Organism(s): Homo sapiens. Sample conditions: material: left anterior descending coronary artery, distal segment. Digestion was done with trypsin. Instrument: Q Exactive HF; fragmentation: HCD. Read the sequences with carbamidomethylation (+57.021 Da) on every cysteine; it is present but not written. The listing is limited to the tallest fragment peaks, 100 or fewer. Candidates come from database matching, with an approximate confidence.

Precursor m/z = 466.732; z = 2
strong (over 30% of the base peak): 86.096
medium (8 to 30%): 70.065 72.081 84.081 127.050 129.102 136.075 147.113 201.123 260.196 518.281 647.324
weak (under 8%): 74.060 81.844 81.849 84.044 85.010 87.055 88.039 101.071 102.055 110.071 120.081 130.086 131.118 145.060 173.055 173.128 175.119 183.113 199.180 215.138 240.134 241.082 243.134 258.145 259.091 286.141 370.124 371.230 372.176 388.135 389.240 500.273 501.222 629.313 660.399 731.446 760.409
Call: ADVEEEIK (98%)
Chemical formula: C39H65N9O17
Theoretical neutral mass: 931.4498 Da
Intensity explained: 68%
Cleavages seen: 5 of 7
Protein: Rab GTPase-binding effector protein 1 (RABEP1, Q15276)
Organism: Homo sapiens
Order not shown by the fragments: A1-V3
Ion assignments: 72.08 = imm(V), 84.04 = imm(E-H2O), 84.08 = imm(K-NH3), 86.10 = imm(L/I), 88.04 = imm(D), 102.06 = imm(E), 129.10 = y1-H2O, 130.09 = y1-NH3, 147.11 = y1, 215.14 = internal EI-CO, 241.08 = internal EE-H2O, 243.13 = internal EI, 258.15 = a3, 259.09 = internal EE, 260.20 = y2, 286.14 = b3, 370.12 = internal EEE-H2O, 371.23 = y3-H2O, 372.18 = internal EEI, 388.14 = internal EEE, 389.24 = y3, 500.27 = y4-H2O, 501.22 = internal EEEI, 518.28 = y4, 629.31 = y5-H2O, 647.32 = y5